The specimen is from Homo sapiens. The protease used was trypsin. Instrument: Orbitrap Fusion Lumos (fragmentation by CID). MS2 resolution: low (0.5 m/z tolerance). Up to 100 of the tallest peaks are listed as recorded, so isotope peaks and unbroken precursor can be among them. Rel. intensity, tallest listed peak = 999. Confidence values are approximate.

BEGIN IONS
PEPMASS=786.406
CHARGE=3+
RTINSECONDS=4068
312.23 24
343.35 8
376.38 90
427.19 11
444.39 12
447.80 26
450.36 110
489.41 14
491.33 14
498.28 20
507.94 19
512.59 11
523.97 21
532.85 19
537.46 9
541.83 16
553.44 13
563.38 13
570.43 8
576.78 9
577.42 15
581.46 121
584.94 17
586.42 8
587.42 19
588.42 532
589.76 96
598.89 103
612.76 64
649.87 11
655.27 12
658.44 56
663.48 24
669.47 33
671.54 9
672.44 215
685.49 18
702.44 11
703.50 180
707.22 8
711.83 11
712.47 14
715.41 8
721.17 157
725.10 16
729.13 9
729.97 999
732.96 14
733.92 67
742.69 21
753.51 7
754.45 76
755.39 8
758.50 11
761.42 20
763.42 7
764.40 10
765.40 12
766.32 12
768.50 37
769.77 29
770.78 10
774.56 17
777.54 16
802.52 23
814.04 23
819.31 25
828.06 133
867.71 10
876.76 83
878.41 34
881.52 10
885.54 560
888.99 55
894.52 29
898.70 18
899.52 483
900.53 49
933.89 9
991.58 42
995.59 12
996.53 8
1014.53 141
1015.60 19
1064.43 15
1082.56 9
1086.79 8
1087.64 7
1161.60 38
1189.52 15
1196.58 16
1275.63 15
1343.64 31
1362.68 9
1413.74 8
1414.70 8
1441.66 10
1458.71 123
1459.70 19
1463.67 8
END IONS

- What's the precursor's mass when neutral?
  Computed: 2356.196 Da. Method: (m/z − 1.00728) × 3.

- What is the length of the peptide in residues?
  Peptide length = 17 residues.

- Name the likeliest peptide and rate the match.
  (tmt)-ITHPTDTSNFDPVDPDK(tmt) (0.99)

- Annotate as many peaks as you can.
  b11^2 729.97; b14^2 885.54; y3 588.42; y6 899.52; b10^2 or y16^3 672.44; y4 703.50; b11-H2O^2 721.17; y7 1014.53; b13^2 828.06; b11 1458.71; y8^2 or b3 581.46; y6^2 450.36; b9^2 598.89; b9-H2O^2 589.76; y1 376.38; b14-H2O^2 876.76; y14^2 888.99; y6 isotope 900.53; b16^2 991.58; y8 1161.60; b10 1343.64; b6 894.52; b6^2 447.80; b10-H2O^2 663.48; y5 802.52; b7^2 498.28; y7 isotope 1015.60; b11 isotope 1459.70

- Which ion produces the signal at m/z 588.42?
  It is y3 at m/z 588.42: the last 3 residues (PDK), charge 1+.

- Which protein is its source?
  Serine/threonine-protein kinase LATS1 (LATS1, O95835), residues 1030 to 1046.

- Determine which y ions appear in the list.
  y1, y3, y4, y5, y6, y7, y8 and y14.